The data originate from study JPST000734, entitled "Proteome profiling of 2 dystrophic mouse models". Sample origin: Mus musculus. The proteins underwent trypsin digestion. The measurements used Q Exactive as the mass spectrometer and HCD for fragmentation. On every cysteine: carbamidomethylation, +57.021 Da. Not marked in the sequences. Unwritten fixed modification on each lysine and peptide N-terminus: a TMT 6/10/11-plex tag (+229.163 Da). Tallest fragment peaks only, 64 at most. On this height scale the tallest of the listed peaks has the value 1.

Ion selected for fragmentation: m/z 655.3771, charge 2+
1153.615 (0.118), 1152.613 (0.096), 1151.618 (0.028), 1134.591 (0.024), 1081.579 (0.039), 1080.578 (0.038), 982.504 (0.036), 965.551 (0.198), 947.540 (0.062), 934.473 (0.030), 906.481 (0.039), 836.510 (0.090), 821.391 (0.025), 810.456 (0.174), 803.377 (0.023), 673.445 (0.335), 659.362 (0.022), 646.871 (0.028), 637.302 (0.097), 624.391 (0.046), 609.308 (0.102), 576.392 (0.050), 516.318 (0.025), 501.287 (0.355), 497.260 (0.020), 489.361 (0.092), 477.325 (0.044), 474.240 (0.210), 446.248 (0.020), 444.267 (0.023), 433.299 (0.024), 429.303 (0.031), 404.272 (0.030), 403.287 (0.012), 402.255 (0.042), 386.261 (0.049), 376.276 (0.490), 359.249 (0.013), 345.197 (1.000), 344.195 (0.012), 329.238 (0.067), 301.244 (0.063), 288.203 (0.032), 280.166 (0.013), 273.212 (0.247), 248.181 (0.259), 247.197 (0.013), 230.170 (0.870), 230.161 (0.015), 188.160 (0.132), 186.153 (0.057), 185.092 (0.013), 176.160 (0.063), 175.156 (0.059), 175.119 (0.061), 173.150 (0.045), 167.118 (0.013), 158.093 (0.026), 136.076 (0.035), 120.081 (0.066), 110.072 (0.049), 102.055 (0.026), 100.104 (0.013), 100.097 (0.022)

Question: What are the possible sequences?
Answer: N(deam)EYPSIK
Chance of being right: 99%

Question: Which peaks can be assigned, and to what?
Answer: 376.276 [y1], 489.361 [y2], 576.392 [y3], 673.445 [y4], 836.510 [y5], 965.551 [y6], 345.197 [b1], 474.240 [b2], 637.302 [b3], 821.391 [b5], 934.473 [b6], 359.249 [y1-17], 947.540 [y6-18], 803.377 [b5-18], 446.248 [a2], 609.308 [a3], 906.481 [a6], 185.092 [int PS], 102.055 [Imm-E], 136.076 [Imm-Y], 230.170 [tag ion]

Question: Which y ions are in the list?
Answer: y1, y2, y3, y4, y5 and y6.

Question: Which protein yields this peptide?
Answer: NPC intracellular cholesterol transporter 2 (Npc2, Q9Z0J0), residues 117 to 123.